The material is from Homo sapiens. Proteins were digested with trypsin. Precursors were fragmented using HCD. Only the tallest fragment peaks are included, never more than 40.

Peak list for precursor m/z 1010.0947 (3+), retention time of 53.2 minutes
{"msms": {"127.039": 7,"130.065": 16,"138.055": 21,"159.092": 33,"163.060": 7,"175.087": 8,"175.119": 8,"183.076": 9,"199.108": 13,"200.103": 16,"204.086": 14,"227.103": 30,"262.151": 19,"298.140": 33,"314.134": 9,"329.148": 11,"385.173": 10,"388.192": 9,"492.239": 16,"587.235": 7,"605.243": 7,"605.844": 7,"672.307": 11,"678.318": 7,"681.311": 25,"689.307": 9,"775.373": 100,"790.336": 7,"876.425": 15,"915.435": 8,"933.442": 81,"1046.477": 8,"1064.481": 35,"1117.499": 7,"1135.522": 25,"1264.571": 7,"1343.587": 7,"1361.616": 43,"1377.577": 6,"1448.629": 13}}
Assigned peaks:
- y1, 175.119
- y2, 262.151
- y4, 492.239
- y5, 678.318
- y6, 775.373
- y6++, 388.192
- y7, 876.425
- y8, 933.442
- y9, 1064.481
- y10, 1135.522
- y11, 1264.571
- y12, 1361.616
- y12++, 681.311
- b2, 200.103
- b3, 329.148
- b7, 790.336
- y8-H2O, 915.435
- y9-H2O, 1046.477
- y10-H2O, 1117.499
- y12-H2O++, 672.307
- b2-NH3, 183.076
- int(TP), 199.108
- int(PE), 227.103
- int(PEA), 298.140
- int(SPE), 314.134
- int(SPEA), 385.173
- imm W, 159.092
Candidates:
- AQEEFGQGEWSEW(ox)SPEAMGTPWTESR [50%]
- AQEEFGQGEW(ox)SEWSPEAMGTPWTESR [50%]
The site of the modification is ambiguous.
Species: Homo sapiens
Precursor neutral mass: 3027.262 Da